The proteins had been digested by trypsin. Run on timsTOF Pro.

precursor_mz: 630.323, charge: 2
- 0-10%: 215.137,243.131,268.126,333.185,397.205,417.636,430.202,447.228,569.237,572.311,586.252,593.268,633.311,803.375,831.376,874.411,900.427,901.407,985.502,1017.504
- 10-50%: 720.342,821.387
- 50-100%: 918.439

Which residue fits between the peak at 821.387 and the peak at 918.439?
The spacing comes out at 97.052. That corresponds to proline (P), residue mass 97.053.

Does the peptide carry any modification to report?
No, there is none to report.

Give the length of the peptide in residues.
Residues: 11.

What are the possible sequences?
ELVPTSWNSAR
Chance of being right: 0.99

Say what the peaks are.
mz,ion
215.137,a2
243.131,b2
333.185,y3
430.202,y4-NH3
447.228,y4
633.311,y5
720.342,y6
803.375,y7-H2O
821.387,y7
900.427,y8-H2O
901.407,y8-NH3
918.439,y8
1017.504,y9

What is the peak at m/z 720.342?
Identity of m/z 720.342: y6 - the last 6 residues (SWNSAR), charge 1+.